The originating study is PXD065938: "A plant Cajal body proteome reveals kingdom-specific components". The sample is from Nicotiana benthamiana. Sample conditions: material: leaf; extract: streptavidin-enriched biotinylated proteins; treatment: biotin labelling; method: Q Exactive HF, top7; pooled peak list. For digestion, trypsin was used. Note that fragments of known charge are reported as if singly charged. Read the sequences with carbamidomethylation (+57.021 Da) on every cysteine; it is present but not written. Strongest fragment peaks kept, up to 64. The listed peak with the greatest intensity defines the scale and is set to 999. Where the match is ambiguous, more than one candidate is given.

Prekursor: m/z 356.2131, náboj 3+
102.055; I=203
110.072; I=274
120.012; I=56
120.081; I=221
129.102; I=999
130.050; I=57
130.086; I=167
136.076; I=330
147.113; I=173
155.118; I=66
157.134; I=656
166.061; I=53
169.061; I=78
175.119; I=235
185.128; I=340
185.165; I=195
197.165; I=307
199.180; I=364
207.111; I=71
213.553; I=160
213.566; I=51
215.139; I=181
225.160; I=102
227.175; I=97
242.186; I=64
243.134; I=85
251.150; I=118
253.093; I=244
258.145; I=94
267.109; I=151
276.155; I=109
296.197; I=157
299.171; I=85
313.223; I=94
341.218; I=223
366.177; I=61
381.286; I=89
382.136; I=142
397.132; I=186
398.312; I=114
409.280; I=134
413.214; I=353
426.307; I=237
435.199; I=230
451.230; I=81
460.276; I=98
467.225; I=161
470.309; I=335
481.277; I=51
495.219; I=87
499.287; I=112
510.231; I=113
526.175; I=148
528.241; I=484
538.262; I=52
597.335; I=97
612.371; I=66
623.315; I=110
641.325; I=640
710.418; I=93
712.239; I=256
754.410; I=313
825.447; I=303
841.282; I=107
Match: KIAIIDHEK
Chance of being right: 0.50
Lower-ranked matches: KIAILDHEK (0.50)
The I/L forms fit the peaks equally well.
Measured neutral mass: 1065.617 Da
Peak assignments, assuming the first:
y1: 147.11
y2: 276.16
y3: 413.21
y3++: 207.11
y4: 528.24
y5: 641.33
y6: 754.41
y7: 825.45
b2: 242.19
b3: 313.22
b4: 426.31
y1-H2O: 129.10
y1-NH3: 130.09
y2-H2O: 258.15
y4-H2O: 510.23
y5-H2O: 623.32
b2-NH3: 225.16
b3-NH3: 296.20
b4-NH3: 409.28
a4: 398.31
internal-IDH: 366.18
internal-DHE: 382.14
internal-IDHE: 495.22
imm. E: 102.06
imm. H: 110.07